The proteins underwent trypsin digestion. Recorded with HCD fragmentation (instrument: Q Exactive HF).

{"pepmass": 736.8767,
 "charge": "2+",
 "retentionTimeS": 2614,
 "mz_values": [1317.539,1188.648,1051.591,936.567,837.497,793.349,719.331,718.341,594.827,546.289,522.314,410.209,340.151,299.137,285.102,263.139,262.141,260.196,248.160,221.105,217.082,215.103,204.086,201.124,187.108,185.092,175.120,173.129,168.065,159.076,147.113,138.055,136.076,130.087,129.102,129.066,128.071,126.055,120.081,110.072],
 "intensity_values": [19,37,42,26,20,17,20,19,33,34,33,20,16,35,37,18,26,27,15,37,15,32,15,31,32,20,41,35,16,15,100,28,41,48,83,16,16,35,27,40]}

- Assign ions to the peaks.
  {"y9": 1051.591, "y1": 175.120, "immonium H": 110.072, "b2-CH4SO": 221.105, "y10": 1188.648, "b2": 285.102, "y10²⁺": 594.827, "y4": 522.314, "y8": 936.567, "y7": 837.497}

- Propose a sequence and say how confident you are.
  M(ox)HHDVTTIPHLR (confidence 0.99)

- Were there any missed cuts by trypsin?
  Missed sites: 0.

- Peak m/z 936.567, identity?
  At m/z 936.567: y8, corresponding to the last 8 residues (VTTIPHLR), charge 1+.